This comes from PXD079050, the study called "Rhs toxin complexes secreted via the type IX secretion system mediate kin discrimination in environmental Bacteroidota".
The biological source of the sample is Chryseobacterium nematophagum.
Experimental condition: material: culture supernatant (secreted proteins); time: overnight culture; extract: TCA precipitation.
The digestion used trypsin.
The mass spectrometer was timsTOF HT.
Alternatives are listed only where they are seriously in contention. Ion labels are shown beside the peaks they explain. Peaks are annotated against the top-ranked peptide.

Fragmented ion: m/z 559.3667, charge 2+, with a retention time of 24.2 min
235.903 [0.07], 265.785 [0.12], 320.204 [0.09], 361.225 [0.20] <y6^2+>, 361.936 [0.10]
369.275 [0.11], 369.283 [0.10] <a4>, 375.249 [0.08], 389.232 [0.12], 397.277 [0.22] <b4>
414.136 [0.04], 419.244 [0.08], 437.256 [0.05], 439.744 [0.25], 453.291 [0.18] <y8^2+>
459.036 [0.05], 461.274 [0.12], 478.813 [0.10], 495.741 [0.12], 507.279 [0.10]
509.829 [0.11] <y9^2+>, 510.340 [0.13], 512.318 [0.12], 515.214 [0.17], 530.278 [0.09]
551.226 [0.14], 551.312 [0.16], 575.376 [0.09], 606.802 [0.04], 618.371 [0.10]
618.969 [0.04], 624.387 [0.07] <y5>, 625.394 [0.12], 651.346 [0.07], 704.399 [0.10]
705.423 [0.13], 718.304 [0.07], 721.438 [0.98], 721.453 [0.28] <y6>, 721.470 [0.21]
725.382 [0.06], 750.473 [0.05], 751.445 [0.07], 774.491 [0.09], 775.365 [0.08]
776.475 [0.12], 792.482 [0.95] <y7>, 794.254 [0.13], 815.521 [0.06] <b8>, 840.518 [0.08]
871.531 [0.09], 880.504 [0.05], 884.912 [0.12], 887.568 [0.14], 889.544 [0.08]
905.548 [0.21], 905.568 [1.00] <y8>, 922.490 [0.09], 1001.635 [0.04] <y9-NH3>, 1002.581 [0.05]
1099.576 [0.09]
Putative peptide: VILAPLHAKR
Probability: 99%
Modifications: none
Elemental formula: C52H92N16O11
Share of listed intensity explained: 35%
Source protein: DUF3467 domain-containing protein (D1631_16835, A0A3M7L7V4)
Observed mass: 1116.719 Da
Residues the ladder does not order: L6-A8, K9-R10